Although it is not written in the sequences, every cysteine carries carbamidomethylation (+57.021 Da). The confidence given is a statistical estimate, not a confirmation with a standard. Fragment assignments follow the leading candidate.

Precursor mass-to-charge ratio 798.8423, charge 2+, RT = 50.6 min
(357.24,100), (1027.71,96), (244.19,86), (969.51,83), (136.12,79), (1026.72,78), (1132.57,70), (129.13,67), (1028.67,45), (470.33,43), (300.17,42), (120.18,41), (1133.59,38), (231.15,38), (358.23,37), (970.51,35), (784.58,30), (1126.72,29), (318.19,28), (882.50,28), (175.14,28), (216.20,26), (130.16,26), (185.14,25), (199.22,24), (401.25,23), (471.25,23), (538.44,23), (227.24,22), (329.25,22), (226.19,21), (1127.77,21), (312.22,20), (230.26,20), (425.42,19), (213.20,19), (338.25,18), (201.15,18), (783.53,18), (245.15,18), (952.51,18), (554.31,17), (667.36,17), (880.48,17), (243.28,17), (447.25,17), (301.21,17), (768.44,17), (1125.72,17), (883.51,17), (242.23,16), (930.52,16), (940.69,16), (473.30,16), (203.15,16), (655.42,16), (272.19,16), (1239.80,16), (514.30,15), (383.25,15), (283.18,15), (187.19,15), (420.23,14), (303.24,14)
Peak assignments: 175.14 is y1+ +R; 338.25 is y2+ +Y; 538.44 is y4+ +SL; 667.36 is y5+ +E; 768.44 is y6+ +T; 882.50 is y7+ +N; 969.51 is y8+ +S; 1132.57 is y9+ +Y; 231.15 is b2+ +DD; 318.19 is b3+ +S; 930.52 is b8+; 952.51 is y8-NH3+; 300.17 is b3-H2O+; 447.25 is b4-H2O+; 203.15 is a2+; 120.18 is imm F; 136.12 is imm Y; 883.51 is y7+ M+1; 970.51 is y8+ M+1; 1133.59 is y9+ M+1
Peptide: DDSFYSNTESLYR (confidence 99%)
Molecular formula: C69H97N17O27 | Calculated monoisotopic mass: 1595.6740 Da | Mass error: -2.5 ppm | Bonds covered: 10 of 12 | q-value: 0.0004 | Organism: Exaiptasia diaphana | Observed mass: 1595.670 Da | Order taken from the database: S10-L11

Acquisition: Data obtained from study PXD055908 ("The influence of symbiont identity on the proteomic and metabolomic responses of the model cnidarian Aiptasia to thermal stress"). This one is from Exaiptasia diaphana. Recorded for this sample: material: host tissue fraction (symbionts removed). Digestion: trypsin. Mass spectrometer: Orbitrap Fusion Lumos. Fragmentation method: HCD. Fragments were measured at unit resolution, so match them within 0.5 m/z.